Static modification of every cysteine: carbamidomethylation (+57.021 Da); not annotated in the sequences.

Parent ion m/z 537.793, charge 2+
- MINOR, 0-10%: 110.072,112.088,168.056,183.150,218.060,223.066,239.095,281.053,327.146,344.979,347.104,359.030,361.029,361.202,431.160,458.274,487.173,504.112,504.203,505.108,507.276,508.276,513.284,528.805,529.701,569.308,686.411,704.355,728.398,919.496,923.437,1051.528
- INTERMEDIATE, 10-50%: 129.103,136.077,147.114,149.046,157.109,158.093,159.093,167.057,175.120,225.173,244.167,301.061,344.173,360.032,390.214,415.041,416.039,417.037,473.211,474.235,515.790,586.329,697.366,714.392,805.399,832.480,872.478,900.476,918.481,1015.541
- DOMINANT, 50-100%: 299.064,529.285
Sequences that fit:
1. RLTSQQWR [firm]
Molecular formula: C46H75N17O13
Theoretical neutral mass: 1073.5730 Da
Matched intensity: 38%
Backbone bonds with an ion: 7 of 7
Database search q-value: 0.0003
Protein match: Testis-expressed protein 10 (TEX10, Q9NXF1)
Residues: 217-224
Organism: Homo sapiens
Residues whose order the peaks leave open: none
Annotation:
ion	m/z
imm(R-NH3)	112.088
y1-H2O	157.109
y1-NH3	158.093
imm(W)	159.093
y1	175.120
y2-NH3	344.173
y2	361.202
b4	458.274
prec-NH3^2+	529.285
b5-NH3	569.308
b5	586.329
b6-NH3	697.366
y5	704.355
b6	714.392
y6	805.399
a7	872.478
b7	900.476
y7	918.481

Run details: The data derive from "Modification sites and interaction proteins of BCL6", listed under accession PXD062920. Origin (species): Homo sapiens. Recorded for this sample: material: BCL6 immunocomplex gel band; extract: BCL6 immunoprecipitation, in-gel trypsin digest; treatment: bait: BCL6. Cleavage enzyme: trypsin. Spectra were acquired by HCD fragmentation; the instrument was Orbitrap Fusion Lumos.